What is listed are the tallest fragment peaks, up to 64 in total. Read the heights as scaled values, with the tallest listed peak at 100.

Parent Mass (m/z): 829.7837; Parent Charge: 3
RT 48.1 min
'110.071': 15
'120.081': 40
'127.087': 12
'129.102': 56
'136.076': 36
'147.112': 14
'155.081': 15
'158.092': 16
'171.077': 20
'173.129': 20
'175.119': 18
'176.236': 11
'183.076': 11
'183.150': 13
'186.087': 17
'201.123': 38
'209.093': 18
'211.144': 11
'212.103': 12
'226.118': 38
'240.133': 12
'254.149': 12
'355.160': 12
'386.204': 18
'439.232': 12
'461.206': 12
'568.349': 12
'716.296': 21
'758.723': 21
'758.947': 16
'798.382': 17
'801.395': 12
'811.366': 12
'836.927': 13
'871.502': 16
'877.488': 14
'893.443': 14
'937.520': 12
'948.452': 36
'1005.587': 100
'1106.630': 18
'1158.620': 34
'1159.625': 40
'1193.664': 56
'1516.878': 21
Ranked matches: {"SLNAASAMGPAPLISTPPSRPPQVK": "good"}
PTMs: none | Formula: C109H183N31O33S | Monoisotopic mass: 2486.3315 Da | Mass error: -0.9 ppm | Backbone bonds with an ion: 9 of 24 | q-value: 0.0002 | Taxon: Homo sapiens | Observed mass: 2486.329 Da | Residues whose order the peaks leave open: S1-L2, N3-A4, A5-M8, G9-A11, P12-I14, P17-R20, P21-V24
What each peak is: [(1005.587, "y9"), (129.102, "y1-18"), (1193.664, "y11"), (226.118, "internal GPA"), (201.123, "b2"), (1516.878, "y14"), (173.129, "a2"), (1106.630, "y10"), (386.204, "b4"), (871.502, "y17^2"), (758.947, "y14^2"), (147.112, "y1"), (439.232, "b5-18"), (568.349, "y5")]

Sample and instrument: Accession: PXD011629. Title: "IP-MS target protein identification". Sample conditions: material: SDS-PAGE gel band of immunoprecipitate; treatment: immunoprecipitation with monoclonal antibody; extract: antibody pull-down, in-gel digest. Protease used: trypsin. The peptide ions were fragmented by HCD.